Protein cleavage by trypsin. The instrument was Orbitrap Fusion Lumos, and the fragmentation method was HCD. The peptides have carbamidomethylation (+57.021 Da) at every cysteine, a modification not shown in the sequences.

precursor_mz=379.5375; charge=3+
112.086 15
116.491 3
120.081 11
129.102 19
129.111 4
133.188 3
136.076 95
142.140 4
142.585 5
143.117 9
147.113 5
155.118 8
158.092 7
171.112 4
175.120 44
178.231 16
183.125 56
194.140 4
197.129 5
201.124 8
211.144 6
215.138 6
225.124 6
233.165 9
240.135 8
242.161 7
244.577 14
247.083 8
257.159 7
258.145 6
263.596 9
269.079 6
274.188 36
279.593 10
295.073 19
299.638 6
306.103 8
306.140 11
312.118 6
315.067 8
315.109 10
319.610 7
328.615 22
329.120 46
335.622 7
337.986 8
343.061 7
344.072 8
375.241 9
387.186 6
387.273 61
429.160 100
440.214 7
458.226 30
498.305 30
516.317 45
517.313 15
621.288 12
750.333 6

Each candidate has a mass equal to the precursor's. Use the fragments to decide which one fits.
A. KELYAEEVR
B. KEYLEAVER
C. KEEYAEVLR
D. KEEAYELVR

D - KEEAYELVR.

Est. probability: 0.99
Matched peaks:
175.120 → y1
274.188 → y2
387.273 → y3
194.140 → y3^2
516.317 → y4
258.145 → b2
387.186 → b3
458.226 → b4
621.288 → b5
750.333 → b6
158.092 → y1-17
257.159 → y2-17
498.305 → y4-18
240.135 → b2-18
440.214 → b4-18
112.086 → imm(R-17)
136.076 → imm(Y)